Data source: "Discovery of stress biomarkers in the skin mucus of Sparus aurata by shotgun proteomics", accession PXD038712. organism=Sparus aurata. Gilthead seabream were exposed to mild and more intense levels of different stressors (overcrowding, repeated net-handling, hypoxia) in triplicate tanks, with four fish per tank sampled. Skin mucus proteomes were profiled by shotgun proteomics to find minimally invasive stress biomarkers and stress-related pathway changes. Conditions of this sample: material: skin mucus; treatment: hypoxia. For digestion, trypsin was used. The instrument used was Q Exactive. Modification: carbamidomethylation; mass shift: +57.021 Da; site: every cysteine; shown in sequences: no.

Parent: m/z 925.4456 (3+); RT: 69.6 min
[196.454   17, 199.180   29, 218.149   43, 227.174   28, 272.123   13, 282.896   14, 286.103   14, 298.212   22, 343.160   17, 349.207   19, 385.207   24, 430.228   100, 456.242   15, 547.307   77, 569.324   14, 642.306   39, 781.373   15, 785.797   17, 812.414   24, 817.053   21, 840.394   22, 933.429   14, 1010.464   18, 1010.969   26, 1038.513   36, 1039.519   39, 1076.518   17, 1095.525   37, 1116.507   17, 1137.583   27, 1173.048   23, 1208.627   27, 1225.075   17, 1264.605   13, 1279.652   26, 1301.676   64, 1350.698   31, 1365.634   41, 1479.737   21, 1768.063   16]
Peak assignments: 218.149 (y2); 430.228 (y4); 642.306 (y6); 1095.525 (y10); 933.429 (y16^2); 1225.075 (y21^2); 817.053 (y21^3); 781.373 (b7); 840.394 (b14^2); 1010.464 (b17^2); 1173.048 (b20^2); 1010.969 (b17^2 iso1)
Best hit: IPDPDDKKPEDWDKPENIPDPDAK (0.90)
PTMs: none | Chemical formula: C122H184N30O44 | Theoretical neutral mass: 2773.3083 Da | Error: +2.4 ppm | Intensity explained: 34% | Backbone bonds with an ion: 8 of 23 | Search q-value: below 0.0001 | Species: Sparus aurata | Observed mass: 2773.315 Da